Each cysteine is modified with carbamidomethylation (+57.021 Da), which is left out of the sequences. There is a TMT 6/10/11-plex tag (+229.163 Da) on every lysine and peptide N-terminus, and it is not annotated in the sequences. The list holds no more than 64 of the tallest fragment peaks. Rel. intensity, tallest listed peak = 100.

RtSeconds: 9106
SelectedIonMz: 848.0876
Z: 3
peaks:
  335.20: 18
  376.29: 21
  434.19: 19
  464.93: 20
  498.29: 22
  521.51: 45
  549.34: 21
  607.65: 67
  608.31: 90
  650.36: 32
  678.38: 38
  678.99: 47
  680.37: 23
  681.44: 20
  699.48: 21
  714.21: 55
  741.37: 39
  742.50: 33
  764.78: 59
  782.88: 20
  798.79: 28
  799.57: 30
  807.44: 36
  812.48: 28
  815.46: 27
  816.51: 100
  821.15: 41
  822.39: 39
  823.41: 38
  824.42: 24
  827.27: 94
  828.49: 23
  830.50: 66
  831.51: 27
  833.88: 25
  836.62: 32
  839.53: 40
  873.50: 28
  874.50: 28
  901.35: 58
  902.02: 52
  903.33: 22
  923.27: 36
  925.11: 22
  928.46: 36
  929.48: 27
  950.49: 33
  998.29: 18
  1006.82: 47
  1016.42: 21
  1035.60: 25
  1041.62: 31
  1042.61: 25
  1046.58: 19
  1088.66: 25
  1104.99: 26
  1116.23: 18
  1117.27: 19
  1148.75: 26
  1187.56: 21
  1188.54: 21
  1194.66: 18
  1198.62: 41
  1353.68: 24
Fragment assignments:
m/z 335.20: y2 +CR
m/z 434.19: y3 +V
m/z 549.34: y4 +D
m/z 680.37: y5 +M
m/z 827.27: y6 +M(ox)
m/z 1116.23: y9 +TST
m/z 1187.56: y10 +A
m/z 1035.60: y18^2
m/z 815.46: b6
m/z 1041.62: b8 +LI
m/z 678.38: b11^2 +SQV
m/z 714.21: b12^2 +A
m/z 764.78: b13^2 +T
m/z 1104.99: b19^2
m/z 998.29: y8-17
m/z 464.93: y7^2 or b7^2
m/z 798.79: y14-18^2 or b14-18^2
m/z 928.46: y7 or b7
m/z 1042.61: b8 M+1
Best candidate: AGDQTLLISQVATSTM(ox)MDVCR
Reliability: leaning
Close rivals: AGDQTLLISQVATSTMM(ox)DVCR (doubtful)
Protein's organism: Homo sapiens

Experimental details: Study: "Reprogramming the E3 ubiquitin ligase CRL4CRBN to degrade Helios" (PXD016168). Taxon: Homo sapiens. The sample: run type: fraction series; strain: Jurkat; material: cells; health: T-cell acute lymphoblastic leukemia cell line; time: 4 hours; tmt channels: vehicle (DMSO) x3, ALV1 1 µM, ALV2 1 µM; fraction: 9. Proteolysis: trypsin. Instrument: Orbitrap Fusion Lumos (fragmentation by CID). Fragment tolerance: 0.5 m/z.